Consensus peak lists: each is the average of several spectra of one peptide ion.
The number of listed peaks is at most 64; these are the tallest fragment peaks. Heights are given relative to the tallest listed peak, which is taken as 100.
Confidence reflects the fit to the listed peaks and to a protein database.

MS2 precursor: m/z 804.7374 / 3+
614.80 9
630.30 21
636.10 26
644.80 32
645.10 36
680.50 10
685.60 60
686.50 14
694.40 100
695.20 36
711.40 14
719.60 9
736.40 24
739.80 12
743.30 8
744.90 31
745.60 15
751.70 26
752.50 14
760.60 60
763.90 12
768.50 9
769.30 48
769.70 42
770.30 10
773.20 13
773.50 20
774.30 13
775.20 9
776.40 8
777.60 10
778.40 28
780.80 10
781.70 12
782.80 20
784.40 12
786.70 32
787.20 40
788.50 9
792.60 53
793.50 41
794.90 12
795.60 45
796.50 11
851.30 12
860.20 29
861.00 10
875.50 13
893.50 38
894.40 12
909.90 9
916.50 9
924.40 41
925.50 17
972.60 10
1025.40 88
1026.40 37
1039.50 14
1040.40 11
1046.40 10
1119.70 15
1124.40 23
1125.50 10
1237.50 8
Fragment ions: {"y5": 694.40, "y7 +DD": 924.40, "y8 +T": 1025.40, "y9 +V": 1124.40, "y10 +L": 1237.50, "y13++ +PGQ": 760.60, "b7": 792.60, "b8 +T": 893.50, "b12++": 645.10, "b14++ +VT": 744.90, "b16++ +DD": 860.20, "b20++": 1119.70, "b8-H2O": 875.50, "b18++ or b9-H2O": 972.60, "b8 M+1": 894.40, "y7 M+1": 925.50, "y8 M+1": 1026.40, "y9 M+1": 1125.50}
Proposed peptide: SIHQNLVTPGQLVTDDPQFM[Oxidation]R - firm, 99%
Modifications: oxidation on M20
Monoisotopic mass: 2411.1903 Da
Explained intensity: 42%
Protein: Exosome complex component rrp4 (rrp4, Q09704)
Organism: Schizosaccharomyces pombe
Residues the ladder does not order: S1-V7, P9-Q11, P17-M20

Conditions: The sample material stems from Schizosaccharomyces pombe. Precursor fragmentation: CID. Fragments were measured at unit resolution, so match them within 0.5 m/z.